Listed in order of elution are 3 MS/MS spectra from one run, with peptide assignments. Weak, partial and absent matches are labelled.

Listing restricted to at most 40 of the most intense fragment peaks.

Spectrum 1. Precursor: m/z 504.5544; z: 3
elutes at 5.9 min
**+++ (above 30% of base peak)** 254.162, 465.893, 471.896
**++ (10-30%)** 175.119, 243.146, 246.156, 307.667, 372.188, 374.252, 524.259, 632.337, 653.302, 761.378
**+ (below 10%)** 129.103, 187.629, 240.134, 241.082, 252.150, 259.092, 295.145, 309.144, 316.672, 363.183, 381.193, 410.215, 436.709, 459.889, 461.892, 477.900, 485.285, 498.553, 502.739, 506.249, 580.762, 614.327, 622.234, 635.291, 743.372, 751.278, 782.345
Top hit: RPSS(ph)GGEEEEKAR
Assignment confidence: tentative
Runners-up: RPS(ph)SGGEEEEKAR (tentative)
The site of the modification is ambiguous.
Source protein: Cell cycle and apoptosis regulator protein 2 (Ccar2, Q8VDP4)
Fragment matches (top candidate): y1 +R (175.119) | y2 +A (246.156) | y3 +K (374.252) | y3^2+ (187.629) | y4^2+ +E (252.150) | y5 +E (632.337) | y5^2+ (316.672) | y6 +E (761.378) | y6^2+ (381.193) | y9^2+ +GGE (502.739) | b2 +RP (254.162) | b6 (622.234) | b7 +E (751.278) | y4-H2O (485.285) | y4-H2O^2+ (243.146) | y5-H2O (614.327) | y5-H2O^2+ (307.667) | y6-H2O (743.372) | y6-H2O^2+ (372.188) | y7-H2O^2+ (436.709) | y11-H3PO4^2+ (580.762) | b4-H3PO4 (410.215) | b6-H3PO4 (524.259) | b7-H3PO4 (653.302) | b8-H3PO4 (782.345) | precursor-H3PO4^3+ (471.896) | precursor-H2O^3+ (498.553) | internal EE-H2O (241.082) | internal EE (259.092)

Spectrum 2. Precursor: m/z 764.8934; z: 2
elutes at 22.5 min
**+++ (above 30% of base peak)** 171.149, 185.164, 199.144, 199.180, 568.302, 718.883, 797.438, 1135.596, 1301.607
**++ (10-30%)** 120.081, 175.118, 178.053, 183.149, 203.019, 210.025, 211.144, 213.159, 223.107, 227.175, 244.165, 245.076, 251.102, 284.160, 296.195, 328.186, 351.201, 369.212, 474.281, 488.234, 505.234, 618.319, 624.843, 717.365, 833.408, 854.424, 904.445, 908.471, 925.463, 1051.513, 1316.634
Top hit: LISYFASQLSQDR via the M+1 peak
Assignment confidence: firm
Explained intensity: 25% | Source protein: Nephrocystin-3 (Nphp3, Q7TNH6) | Residues whose order the peaks leave open: S3-Y4, S7-Q8, S10-D12
Fragment matches: y1 +R (175.118) | y4 +SQD (505.234) | y5 +L (618.319) | y7 +SQ (833.408) | y8 +A (904.445) | y9 +F (1051.513) | y11 +SY (1301.607) | b2 +LI (227.175) | b3-H2O (296.195) | a2 (199.180) | imm. F (120.081)

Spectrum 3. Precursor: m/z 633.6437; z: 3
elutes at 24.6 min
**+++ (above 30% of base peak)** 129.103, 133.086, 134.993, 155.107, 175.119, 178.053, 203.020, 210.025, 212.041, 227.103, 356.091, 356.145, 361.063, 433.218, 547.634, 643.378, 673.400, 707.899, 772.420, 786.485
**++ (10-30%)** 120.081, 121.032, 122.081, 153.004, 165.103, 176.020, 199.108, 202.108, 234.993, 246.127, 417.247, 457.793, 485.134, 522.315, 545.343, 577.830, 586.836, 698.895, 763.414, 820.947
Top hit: C(pyrocam)DPEELEEKIQKLER
Assignment confidence: fair
Fragment matches: y1 +R (175.119) | y3 +LE (417.247) | y4 +K (545.343) | y5 +Q (673.400) | y6 +I (786.485) | y7^2+ +K (457.793) | y8^2+ +E (522.315) | y9^2+ +E (586.836) | y10^2+ +L (643.378) | y11^2+ +E (707.899) | y12^2+ +E (772.420) | y13^2+ +P (820.947) | y13^3+ (547.634) | b3 +C(pyrocam)DP (356.091) | b4 +E (485.134) | y9-H2O^2+ (577.830) | y11-H2O^2+ (698.895) | y12-H2O^2+ (763.414) | internal PEE (356.145)

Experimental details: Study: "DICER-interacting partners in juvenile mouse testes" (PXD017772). The biological source of the sample is Mus musculus. The digesting enzyme was trypsin. Spectra from Q Exactive HF-X, fragmentation method HCD.